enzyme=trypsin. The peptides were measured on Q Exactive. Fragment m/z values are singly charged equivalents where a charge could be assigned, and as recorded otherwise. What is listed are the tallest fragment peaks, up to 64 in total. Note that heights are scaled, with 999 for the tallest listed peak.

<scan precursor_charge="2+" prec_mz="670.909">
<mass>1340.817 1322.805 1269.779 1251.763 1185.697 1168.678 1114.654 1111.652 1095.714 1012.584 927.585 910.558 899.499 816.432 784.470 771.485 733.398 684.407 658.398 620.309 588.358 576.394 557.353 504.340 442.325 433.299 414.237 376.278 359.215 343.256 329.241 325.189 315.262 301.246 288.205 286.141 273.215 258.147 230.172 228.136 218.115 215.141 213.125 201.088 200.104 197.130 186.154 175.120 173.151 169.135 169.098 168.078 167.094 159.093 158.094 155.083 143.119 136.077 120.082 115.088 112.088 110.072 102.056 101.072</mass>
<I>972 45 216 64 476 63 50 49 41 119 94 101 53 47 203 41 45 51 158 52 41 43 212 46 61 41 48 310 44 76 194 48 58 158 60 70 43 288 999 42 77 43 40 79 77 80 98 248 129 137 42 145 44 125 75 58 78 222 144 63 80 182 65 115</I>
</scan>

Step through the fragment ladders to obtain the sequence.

The precursor's neutral mass is 1339.803 Da, given m/z 670.909 and charge 2+.

Series: y; read from: C-terminus; start: water plus a proton (19.018):
y2 218.115: +199.097 = a gap that could be A + Q
y4 414.237: +196.122 = a gap that could be P + V
y(n) 784.470: +370.233 = a gap (residues unknown)
y(n) 899.499: +115.029 = D
y(n) 1012.584: +113.085 = L/I
Last y ion to MH+: 328.23 = V with the terminal +229.16

b-ion ladder, read starting at the N-terminus, from a single proton (1.007):
b1 329.241: +328.234 = V with the terminal +229.16
b2 442.325: +113.084 = L/I
b3 557.353: +115.028 = D
b4 658.398: +101.045 = T
b5 771.485: +113.087 = L/I
b6 927.585: +156.100 = R
b(n) 1251.763: +324.178 = a gap (residues unknown)
From: last b ion; to: whole peptide (MH+ - H2O); difference: 71.04 = A

Between the cleavages of b 1251.763 and y 218.115, by the precursor mass: 128.06 = Q

Reading, N- to C-terminus: (tmt)-VLDTLR[gap 196.122]QA (unresolved stretches are given as masses). L stands for leucine or isoleucine, which have the same mass.

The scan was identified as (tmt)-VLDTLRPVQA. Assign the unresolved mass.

PV accounts for the 196.122 gap (calc. 196.121).
Total: 1339.803 Da calculated, 1339.803 Da from the precursor.

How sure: 0.99
Annotated peaks: 230.172 is intact tag; 1340.817 is precursor; 557.353 is b3; 784.470 is y7; 329.241 is b1; 301.246 is a1; 658.398 is b4; 1012.584 is y9; 101.072 is imm Q; 910.558 is b6-17; 927.585 is b6; 112.088 is imm R-17; 201.088 is y2-17; 200.104 is y2-18; 218.115 is y2; 1251.763 is b9; 442.325 is b2; 899.499 is y8; 325.189 is int PVQ; 414.237 is y4; 771.485 is b5